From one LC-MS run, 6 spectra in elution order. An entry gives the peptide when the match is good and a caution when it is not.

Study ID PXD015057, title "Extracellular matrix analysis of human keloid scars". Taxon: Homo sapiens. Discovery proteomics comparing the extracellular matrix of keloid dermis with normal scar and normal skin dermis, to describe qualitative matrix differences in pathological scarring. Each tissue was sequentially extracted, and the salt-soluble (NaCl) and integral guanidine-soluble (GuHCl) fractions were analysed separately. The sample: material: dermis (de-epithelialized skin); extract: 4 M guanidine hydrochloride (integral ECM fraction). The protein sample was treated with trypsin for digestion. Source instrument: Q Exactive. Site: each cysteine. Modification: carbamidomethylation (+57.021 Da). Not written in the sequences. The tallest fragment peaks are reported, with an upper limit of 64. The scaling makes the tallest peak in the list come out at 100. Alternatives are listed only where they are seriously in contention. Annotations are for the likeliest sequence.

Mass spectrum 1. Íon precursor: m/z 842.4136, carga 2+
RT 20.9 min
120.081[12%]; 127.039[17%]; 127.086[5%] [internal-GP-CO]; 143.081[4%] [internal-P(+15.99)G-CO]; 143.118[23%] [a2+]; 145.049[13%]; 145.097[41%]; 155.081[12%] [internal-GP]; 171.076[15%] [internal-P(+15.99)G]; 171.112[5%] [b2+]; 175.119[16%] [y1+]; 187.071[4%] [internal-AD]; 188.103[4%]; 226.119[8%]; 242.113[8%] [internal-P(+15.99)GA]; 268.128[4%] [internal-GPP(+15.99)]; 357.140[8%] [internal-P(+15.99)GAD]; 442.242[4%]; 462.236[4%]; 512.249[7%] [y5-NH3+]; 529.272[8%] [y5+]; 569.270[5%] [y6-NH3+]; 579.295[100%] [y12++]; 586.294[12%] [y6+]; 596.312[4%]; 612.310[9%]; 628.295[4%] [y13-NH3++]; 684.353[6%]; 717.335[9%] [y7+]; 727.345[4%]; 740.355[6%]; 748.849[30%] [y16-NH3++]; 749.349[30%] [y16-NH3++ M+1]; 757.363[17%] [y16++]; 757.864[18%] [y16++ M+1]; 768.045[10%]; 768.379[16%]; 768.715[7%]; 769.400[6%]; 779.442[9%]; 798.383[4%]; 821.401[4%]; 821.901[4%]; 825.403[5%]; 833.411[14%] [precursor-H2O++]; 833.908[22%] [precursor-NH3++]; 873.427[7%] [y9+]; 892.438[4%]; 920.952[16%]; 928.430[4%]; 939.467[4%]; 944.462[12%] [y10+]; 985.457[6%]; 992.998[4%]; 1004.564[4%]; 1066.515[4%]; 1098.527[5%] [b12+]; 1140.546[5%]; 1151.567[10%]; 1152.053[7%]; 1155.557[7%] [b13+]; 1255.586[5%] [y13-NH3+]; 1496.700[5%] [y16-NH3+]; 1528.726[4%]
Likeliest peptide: GLP(+15.99)GADGRAGVMGPP(+15.99)GSR
ID confidence: 0.35
Next best: something else, probability 0.65
Neutral mass: 1682.813 Da

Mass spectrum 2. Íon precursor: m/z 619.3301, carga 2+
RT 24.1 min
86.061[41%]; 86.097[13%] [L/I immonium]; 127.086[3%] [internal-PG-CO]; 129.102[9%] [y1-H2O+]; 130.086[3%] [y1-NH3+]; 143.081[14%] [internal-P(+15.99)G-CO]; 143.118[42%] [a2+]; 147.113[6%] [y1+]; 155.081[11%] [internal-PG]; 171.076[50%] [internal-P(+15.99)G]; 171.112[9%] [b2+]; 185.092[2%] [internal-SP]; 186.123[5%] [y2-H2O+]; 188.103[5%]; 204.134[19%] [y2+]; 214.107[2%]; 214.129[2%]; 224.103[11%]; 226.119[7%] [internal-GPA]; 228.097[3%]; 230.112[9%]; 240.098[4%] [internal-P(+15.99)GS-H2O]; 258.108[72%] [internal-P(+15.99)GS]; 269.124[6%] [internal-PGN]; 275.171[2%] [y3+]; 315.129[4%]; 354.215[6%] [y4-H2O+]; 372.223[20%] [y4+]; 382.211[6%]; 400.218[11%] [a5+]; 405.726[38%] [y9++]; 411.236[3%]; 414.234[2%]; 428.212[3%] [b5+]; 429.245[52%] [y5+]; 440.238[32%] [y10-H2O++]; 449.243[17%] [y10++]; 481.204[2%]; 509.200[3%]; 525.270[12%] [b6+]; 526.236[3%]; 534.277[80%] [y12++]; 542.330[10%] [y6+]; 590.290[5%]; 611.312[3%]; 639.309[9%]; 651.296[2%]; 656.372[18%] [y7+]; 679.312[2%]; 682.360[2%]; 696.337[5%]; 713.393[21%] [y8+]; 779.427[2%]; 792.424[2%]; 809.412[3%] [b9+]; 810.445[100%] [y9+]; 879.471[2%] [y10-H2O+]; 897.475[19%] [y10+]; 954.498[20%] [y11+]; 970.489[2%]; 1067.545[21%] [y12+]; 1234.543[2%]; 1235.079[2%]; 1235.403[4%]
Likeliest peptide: GLP(+15.99)GSPGNIGPAGK
ID confidence: 0.75
Next best: something else, probability 0.25
Neutral mass: 1236.646 Da

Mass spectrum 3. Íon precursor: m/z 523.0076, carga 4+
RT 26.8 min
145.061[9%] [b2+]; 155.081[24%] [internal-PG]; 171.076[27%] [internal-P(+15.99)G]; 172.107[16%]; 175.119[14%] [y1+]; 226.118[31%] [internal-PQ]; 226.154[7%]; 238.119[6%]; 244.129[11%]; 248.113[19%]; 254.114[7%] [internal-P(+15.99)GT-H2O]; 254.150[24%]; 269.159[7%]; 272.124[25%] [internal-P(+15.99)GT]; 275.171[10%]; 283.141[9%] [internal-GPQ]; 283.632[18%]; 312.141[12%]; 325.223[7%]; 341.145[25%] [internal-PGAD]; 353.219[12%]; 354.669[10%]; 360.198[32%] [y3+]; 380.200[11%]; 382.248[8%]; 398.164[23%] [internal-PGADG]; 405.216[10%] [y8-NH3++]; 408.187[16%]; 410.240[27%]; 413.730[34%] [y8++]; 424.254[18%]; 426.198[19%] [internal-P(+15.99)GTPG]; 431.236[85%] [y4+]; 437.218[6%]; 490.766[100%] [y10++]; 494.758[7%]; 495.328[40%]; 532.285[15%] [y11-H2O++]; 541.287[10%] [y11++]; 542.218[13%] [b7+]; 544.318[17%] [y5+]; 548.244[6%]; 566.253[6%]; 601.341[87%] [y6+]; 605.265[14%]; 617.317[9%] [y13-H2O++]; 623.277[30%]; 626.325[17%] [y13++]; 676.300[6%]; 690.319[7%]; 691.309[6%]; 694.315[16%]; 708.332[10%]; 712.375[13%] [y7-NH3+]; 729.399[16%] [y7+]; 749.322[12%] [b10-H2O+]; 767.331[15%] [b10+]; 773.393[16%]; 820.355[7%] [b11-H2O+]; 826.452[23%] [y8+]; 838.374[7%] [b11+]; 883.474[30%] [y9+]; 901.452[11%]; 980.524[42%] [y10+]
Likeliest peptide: GSPGADGPAGAP(+15.99)GTPGPQGIAGQR
ID confidence: 0.70
Next best: something else, probability 0.30
Neutral mass: 2088.001 Da

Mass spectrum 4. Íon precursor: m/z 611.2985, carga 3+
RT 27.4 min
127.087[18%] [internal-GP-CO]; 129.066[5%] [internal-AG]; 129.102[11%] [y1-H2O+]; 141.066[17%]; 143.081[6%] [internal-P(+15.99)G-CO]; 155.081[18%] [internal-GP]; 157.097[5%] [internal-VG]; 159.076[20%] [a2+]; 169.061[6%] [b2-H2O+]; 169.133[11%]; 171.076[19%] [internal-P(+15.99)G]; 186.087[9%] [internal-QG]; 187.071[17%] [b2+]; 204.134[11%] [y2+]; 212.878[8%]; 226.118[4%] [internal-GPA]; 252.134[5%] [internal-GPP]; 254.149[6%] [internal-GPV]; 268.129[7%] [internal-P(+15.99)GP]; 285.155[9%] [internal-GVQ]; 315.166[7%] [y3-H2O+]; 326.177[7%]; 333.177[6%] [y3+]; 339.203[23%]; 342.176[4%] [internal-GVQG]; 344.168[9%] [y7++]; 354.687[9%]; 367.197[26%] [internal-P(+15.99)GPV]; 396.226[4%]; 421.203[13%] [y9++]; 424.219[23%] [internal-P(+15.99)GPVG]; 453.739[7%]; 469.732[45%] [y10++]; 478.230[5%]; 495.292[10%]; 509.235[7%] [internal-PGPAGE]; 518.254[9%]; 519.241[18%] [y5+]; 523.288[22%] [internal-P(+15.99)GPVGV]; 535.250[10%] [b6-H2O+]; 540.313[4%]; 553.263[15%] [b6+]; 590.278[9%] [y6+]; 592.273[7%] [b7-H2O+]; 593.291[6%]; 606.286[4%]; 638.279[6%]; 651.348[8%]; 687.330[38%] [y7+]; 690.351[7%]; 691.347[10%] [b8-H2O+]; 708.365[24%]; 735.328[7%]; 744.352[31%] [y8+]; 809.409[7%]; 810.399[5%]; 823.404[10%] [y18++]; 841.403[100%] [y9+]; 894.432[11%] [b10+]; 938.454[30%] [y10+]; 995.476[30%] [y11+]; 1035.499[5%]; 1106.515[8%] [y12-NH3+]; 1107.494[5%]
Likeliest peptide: GEP(+15.99)GPVGVQGPPGPAGEEGK
ID confidence: 0.70
Next best: GEPGP(+15.99)VGVQGPPGPAGEEGK, probability 0.05; something else, probability 0.25
Neutral mass: 1830.874 Da

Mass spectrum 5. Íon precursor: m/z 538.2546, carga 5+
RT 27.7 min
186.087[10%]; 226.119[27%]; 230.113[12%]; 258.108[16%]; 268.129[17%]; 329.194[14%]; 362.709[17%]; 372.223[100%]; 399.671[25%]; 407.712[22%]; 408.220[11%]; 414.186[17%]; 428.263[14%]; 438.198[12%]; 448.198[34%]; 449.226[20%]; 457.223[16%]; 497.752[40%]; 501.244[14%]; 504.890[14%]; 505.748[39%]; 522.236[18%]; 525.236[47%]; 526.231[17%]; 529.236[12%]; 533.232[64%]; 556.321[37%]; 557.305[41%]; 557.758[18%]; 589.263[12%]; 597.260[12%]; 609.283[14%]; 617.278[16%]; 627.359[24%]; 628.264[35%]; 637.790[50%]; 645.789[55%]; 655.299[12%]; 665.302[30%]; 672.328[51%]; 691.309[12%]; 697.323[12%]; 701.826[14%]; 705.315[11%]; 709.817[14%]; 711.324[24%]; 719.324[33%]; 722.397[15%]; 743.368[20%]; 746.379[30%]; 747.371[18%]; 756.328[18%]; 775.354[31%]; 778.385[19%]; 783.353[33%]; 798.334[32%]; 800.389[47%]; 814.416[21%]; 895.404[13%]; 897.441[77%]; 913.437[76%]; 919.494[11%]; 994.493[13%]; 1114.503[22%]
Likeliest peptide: not identified
Neutral mass: 2686.237 Da

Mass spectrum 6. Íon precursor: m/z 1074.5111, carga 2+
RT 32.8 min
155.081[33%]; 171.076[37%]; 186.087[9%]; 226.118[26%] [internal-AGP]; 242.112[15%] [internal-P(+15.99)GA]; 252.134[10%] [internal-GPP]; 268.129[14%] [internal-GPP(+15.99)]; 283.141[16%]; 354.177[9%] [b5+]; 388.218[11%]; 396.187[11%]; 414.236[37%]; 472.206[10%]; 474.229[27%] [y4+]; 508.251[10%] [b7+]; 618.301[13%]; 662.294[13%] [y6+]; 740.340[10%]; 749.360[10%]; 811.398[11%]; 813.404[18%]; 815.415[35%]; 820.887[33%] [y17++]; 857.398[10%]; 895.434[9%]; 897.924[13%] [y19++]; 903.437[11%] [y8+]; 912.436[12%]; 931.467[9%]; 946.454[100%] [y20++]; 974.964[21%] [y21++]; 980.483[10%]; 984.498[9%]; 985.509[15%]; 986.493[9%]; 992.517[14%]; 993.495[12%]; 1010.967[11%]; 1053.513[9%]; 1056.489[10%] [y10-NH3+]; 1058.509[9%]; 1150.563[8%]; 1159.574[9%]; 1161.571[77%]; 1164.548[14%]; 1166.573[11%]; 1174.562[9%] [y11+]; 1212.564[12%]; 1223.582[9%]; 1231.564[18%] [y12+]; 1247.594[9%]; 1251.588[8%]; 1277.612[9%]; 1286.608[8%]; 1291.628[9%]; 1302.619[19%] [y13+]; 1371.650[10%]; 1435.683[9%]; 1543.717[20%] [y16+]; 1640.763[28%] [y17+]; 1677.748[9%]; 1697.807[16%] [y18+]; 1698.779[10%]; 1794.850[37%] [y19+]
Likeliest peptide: GAAGPPGPP(+15.99)GAAGTP(+15.99)GLQGMP(+15.99)GER
ID confidence: 0.70
Next best: something else, probability 0.30
Neutral mass: 2147.008 Da